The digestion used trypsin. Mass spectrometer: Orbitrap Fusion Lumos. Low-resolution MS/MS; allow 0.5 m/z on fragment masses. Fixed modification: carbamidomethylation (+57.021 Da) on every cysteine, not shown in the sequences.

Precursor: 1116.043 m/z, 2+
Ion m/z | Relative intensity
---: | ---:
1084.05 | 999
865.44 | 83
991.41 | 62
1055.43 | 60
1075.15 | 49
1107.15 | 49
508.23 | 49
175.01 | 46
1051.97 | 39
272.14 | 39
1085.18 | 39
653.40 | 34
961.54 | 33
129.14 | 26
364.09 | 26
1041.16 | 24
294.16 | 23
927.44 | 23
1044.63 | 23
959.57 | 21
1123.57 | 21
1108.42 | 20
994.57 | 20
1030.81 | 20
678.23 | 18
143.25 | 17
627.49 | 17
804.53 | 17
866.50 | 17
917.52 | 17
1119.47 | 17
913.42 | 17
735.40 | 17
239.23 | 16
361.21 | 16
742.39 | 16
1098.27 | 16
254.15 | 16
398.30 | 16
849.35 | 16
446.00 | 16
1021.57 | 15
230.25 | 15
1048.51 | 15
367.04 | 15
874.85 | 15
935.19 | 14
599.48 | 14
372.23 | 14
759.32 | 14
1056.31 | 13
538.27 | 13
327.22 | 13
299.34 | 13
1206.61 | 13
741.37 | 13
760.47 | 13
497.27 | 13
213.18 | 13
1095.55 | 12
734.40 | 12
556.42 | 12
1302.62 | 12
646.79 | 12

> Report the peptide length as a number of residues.
Residue count: 20.

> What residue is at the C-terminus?
That is arginine (R).

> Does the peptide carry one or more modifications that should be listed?
Modified: yes (oxidation on M12).

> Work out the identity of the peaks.
y1 +R 175.01, y4 +FGE 508.23, y8 961.54, y9 +M[Oxidation] 1108.42, b7 653.40, b9 +PD 865.44, b11 +EE 1123.57, precursor-H2O 2+ 1107.15, b9 M+1 866.50

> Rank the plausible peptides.
GIVGAVRPDEEM[Oxidation]PINEFGER [99%]

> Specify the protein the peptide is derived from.
DNA-directed RNA polymerase (SPN3US_0034, G5DEC7), residues 458 to 477.